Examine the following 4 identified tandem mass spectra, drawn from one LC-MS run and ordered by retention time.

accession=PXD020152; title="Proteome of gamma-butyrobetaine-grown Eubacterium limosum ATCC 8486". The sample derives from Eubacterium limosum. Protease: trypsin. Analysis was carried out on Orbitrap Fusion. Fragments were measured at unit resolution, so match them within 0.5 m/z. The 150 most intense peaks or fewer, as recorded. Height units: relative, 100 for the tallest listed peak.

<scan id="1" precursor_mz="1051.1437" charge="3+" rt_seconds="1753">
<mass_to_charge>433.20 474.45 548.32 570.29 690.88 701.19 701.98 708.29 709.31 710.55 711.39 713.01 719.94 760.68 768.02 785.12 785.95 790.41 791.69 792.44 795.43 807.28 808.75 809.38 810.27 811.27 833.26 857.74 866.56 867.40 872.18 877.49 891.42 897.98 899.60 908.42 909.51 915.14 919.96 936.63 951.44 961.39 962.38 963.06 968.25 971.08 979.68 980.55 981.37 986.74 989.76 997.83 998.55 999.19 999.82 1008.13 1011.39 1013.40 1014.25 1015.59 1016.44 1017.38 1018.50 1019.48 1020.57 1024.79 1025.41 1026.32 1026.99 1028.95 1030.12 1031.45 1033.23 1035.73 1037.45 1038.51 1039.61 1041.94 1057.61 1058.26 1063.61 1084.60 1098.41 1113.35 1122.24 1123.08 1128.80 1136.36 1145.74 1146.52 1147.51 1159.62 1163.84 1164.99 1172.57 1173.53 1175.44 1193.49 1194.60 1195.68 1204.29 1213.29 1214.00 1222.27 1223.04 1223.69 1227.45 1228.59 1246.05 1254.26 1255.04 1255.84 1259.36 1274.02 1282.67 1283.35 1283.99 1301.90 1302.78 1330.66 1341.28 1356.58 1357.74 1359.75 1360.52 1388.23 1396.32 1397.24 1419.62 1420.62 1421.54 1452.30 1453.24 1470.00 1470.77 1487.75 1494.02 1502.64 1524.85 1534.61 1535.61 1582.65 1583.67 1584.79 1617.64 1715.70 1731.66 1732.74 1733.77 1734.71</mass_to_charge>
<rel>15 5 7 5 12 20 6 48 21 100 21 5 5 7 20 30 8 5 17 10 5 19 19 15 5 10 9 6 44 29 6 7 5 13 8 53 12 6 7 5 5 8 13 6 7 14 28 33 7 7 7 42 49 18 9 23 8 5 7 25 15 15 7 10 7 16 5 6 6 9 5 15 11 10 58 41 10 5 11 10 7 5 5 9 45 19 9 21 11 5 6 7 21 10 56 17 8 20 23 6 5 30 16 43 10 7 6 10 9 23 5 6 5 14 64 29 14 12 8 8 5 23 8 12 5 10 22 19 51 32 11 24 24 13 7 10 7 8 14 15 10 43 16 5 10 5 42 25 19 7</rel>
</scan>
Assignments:
* 433.20 = y4
* 548.32 = y5
* 570.29 = b5-NH3
* 708.29 = y6
* 709.31 = y6 isotope
* 710.55 = y13²⁺
* 768.02 = y14²⁺
* 807.28 = y7
* 866.56 = b15²⁺
* 877.49 = b8-NH3
* 891.42 = y8-NH3
* 897.98 = y16²⁺
* 908.42 = y8
* 909.51 = y8 isotope
* 915.14 = b16²⁺
* 962.38 = y17²⁺
* 979.68 = b17²⁺
* 1008.13 = b18²⁺
* 1019.48 = y9-H2O
* 1020.57 = y9-H2O isotope
* 1031.45 = b9
* 1037.45 = y9
* 1038.51 = y9 isotope
* 1057.61 = b19²⁺
* 1122.24 = b20²⁺
* 1172.57 = y21²⁺ or b21²⁺
* 1193.49 = y11
* 1222.27 = b22²⁺
* 1254.26 = y22²⁺
* 1282.67 = y23²⁺
* 1356.58 = b12
* 1357.74 = b12 isotope
* 1359.75 = b24²⁺
* 1388.23 = b25²⁺
* 1396.32 = y25²⁺
* 1419.62 = y13
* 1420.62 = y13 isotope
* 1452.30 = b26²⁺
* 1487.75 = b13
* 1502.64 = b27²⁺
* 1534.61 = y14
* 1535.61 = y14 isotope
* 1731.66 = b15
* 1732.74 = b15 isotope
Top hit: LVM[Oxidation]NLGYSHPVEMEDPEGVETVC[Carbamidomethyl]DGQTK picked at isotope +1, very strong, 99%
Organism: Eubacterium limosum; Residues whose order the peaks leave open: L1-M3, N4-L5, Y7-H9, P10-V11

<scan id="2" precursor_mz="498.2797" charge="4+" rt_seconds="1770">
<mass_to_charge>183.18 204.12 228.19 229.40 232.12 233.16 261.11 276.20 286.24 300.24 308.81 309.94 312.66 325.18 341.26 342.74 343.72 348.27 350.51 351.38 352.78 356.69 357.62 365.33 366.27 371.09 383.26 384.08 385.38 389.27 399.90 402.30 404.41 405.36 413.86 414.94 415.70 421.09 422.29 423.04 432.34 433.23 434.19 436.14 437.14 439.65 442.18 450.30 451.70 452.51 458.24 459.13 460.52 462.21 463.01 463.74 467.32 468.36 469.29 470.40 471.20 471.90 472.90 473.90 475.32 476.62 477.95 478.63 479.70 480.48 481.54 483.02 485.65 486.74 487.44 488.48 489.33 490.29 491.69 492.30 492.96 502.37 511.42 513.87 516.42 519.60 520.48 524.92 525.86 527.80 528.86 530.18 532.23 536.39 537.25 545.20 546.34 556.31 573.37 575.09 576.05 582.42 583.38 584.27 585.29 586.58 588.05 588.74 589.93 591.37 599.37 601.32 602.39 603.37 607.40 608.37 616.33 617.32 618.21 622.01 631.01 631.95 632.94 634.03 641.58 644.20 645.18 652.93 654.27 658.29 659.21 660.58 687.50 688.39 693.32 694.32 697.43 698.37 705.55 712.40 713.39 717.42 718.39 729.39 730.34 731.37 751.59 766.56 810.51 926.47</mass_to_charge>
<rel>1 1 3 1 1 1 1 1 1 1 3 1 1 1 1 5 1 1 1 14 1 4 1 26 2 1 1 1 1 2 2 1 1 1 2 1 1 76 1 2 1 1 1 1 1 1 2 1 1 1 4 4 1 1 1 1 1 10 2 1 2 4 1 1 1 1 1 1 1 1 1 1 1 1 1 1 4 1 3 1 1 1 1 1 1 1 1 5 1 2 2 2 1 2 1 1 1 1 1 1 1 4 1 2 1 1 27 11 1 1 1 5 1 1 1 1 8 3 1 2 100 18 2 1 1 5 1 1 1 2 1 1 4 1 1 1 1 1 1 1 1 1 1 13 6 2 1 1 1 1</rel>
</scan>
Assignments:
* 228.19 = b2
* 308.81 = b5²⁺
* 365.33 = b6²⁺
* 421.09 = y12³⁺
* 458.24 = y4
* 468.36 = y9²⁺
* 524.92 = y10²⁺
* 527.80 = b9²⁺
* 588.05 = y16³⁺
* 616.33 = b5
* 617.32 = b5 isotope
* 631.01 = y12²⁺
* 687.50 = y13²⁺
* 729.39 = b6
* 730.34 = b6 isotope
Top hit: VKPYQIPDLGIAHVPEGR picked at isotope +1, very strong, 99%
Residues whose order the peaks leave open: V1-K2, P3-Q5, P7-D8, G10-V14, P15-R18

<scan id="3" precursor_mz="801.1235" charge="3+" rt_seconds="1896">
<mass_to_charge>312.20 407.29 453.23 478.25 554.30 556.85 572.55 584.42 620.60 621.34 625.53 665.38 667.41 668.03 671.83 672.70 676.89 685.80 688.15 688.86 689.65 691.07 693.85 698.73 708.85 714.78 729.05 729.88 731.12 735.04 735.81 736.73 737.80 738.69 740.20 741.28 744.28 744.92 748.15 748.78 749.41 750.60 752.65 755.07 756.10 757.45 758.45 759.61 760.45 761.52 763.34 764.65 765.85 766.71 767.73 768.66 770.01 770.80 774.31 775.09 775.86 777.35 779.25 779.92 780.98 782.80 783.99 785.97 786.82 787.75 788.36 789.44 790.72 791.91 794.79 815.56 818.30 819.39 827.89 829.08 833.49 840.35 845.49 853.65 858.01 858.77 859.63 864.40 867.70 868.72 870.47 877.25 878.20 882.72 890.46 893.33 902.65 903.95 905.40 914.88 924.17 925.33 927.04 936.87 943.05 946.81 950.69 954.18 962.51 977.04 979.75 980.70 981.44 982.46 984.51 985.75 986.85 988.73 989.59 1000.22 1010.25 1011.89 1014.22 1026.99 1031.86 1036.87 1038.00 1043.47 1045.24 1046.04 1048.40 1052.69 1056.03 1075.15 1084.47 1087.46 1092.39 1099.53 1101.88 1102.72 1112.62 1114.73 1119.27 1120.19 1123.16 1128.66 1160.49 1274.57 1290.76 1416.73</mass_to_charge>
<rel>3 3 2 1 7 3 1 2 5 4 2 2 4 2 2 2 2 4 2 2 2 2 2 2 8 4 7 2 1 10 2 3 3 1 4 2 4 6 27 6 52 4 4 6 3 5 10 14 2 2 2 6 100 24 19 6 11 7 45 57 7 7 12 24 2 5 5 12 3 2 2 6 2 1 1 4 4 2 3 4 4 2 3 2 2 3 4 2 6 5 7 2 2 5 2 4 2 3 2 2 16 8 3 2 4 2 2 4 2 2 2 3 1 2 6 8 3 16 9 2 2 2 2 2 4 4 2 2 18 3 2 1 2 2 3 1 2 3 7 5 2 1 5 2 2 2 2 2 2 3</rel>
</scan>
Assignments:
* 312.20 = b3
* 667.41 = b6
* 735.04 = y20³⁺
* 765.85 = b13²⁺
* 870.47 = y9
* 924.17 = y17²⁺
* 984.51 = y10
* 988.73 = y18²⁺
* 1045.24 = y19²⁺
* 1112.62 = y11
* 1160.49 = b10
* 1416.73 = b12
Top hit: TPLLELSNYEKKNALNAAVLAK picked at isotope +1, very strong, 98%
Organism: Eubacterium limosum; Residues whose order the peaks leave open: T1-P2, S7-E10, A14-K22

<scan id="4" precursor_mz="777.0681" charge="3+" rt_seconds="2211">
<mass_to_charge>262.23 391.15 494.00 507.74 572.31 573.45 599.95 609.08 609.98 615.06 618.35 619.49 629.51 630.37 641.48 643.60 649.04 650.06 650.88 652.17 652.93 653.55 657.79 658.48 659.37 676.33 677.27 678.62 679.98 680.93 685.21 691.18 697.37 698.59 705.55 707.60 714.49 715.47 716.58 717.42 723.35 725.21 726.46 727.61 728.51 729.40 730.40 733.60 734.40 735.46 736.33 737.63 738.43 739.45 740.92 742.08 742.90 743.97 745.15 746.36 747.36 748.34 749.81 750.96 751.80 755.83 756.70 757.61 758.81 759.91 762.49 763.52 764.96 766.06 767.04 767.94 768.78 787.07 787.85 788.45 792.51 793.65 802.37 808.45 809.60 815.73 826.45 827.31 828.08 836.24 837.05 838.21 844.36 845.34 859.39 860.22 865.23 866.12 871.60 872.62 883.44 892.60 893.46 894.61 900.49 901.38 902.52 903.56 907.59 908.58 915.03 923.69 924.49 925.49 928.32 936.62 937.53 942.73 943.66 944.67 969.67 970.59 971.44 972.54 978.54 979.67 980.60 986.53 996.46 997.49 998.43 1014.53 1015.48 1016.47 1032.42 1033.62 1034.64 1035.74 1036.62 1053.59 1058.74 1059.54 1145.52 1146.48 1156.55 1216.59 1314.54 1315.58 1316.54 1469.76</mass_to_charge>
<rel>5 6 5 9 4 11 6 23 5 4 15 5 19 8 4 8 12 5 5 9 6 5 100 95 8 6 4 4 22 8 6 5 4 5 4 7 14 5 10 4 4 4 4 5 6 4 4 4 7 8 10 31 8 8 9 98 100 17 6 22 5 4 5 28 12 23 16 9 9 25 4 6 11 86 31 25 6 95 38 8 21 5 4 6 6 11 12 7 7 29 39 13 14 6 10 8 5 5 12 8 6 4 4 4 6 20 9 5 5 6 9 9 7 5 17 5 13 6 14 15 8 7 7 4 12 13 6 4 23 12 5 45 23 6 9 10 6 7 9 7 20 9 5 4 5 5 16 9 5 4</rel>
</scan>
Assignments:
* 262.23 = y2
* 391.15 = y3
* 507.74 = b11²⁺
* 618.35 = y5
* 619.49 = y5 isotope
* 657.79 = y11²⁺
* 714.49 = y12²⁺
* 742.90 = y13²⁺
* 746.36 = y6
* 747.36 = y6 isotope
* 826.45 = b9-H2O
* 827.31 = b9-H2O isotope
* 836.24 = y15²⁺
* 844.36 = b9
* 845.34 = b9 isotope
* 859.39 = y7
* 871.60 = y16²⁺
* 883.44 = b10-H2O
* 901.38 = b10
* 902.52 = b10 isotope
* 915.03 = y17²⁺
* 969.67 = b19²⁺
* 1014.53 = b11
* 1015.48 = b11 isotope
* 1058.74 = y20²⁺
* 1314.54 = y11
* 1315.58 = y11 isotope
* 1469.76 = b15
Top hit: VISEASASVGIPDGWIQNLESR picked at isotope +1, very strong, 99%
Organism: Eubacterium limosum; Residues whose order the peaks leave open: V1-I2, S3-A5, S8-V9, P12-W15, N18-L19, S21-R22